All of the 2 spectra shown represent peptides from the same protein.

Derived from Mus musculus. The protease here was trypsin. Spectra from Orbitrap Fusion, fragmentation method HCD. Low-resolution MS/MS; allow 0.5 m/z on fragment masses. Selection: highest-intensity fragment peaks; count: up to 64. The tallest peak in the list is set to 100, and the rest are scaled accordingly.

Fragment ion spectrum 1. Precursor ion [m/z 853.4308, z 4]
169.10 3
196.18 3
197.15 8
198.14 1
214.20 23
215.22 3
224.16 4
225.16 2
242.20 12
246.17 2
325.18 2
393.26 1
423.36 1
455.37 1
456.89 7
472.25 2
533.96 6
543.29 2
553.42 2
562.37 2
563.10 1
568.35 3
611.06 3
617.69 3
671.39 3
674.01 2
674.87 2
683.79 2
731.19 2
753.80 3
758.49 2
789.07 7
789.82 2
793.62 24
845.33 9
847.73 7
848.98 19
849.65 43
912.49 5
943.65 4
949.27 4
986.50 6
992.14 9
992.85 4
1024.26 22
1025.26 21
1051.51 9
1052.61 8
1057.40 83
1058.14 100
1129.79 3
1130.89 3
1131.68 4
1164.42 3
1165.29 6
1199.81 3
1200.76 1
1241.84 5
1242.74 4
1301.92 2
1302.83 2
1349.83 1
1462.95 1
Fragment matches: 246.17 (y2 +AR); 472.25 (y4 +PE); 671.39 (y7 +GAA); 912.49 (y10 +PGS); 456.89 (y10 2+); 533.96 (y12 2+ +PG); 611.06 (y14 2+ +PG); 1024.26 (y22 2+); 1199.81 (y25 2+ +HTL); 1301.92 (y27 2+ +GF); 949.27 (y29 3+ +QD); 992.14 (y30 3+ +Q); 1057.40 (y32 3+ +PV); 242.20 (b2 +QL); 224.16 (b2-H2O); 214.20 (a2); 848.98 (p-H2O 4+)
Plausible peptides:
1) QLPVQQDGFHTLPYQRGPAGPGPGPGSGAAPEAR, high

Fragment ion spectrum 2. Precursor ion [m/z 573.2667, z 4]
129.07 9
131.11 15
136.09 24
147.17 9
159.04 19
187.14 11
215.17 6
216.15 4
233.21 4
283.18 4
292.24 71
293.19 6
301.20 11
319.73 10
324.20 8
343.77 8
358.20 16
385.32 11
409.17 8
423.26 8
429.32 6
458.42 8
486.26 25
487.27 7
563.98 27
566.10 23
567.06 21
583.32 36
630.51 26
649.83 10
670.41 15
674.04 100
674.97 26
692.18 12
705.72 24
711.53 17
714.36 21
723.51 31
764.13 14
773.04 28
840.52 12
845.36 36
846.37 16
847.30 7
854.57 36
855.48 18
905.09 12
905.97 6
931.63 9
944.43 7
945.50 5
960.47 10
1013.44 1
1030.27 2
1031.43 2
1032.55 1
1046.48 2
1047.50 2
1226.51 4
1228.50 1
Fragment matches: 147.17 (y1 +K); 301.20 (y3 +PG); 358.20 (y4 +G); 429.32 (y5 +A); 215.17 (y5 2+); 486.26 (y6 +G); 583.32 (y7 +P); 630.51 (y13 2+); 674.04 (y14 2+ +S); 723.51 (y15 2+ +V); 905.09 (y18 2+ +TMM); 711.53 (y20 3+ +WH); 845.36 (b7); 423.26 (b7 2+); 944.43 (b8 +V); 1031.43 (b9 +S); 458.42 (b12 3+ +QGR); 773.04 (b14 2+ +DG); 931.63 (b17 2+ +YPG); 129.07 (y1-H2O); 187.14 (y2-NH3); 283.18 (y3-H2O); 1013.44 (b9-H2O); 131.11 (a2); 292.24 (b5 2+ or y7 2+); 714.36 (b6 or y15-H2O 2+); 854.57 (y17 2+ or b15 2+); 136.09 (immonium Y); 487.27 (y6 13C); 846.37 (b7 13C); 945.50 (b8 13C); 1032.55 (b9 13C)
Plausible peptides:
1) SAWHTMMVSQGRDGYPGAGPGK, high

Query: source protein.
Disks large-associated protein 3 (Dlgap3, Q6PFD5).

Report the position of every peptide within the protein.
QLPVQQDGFHTLPYQRGPAGPGPGPGSGAAPEAR (129-162), SAWHTMMVSQGRDGYPGAGPGK (328-349).

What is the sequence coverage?
56 of 977 residues, which is 6%.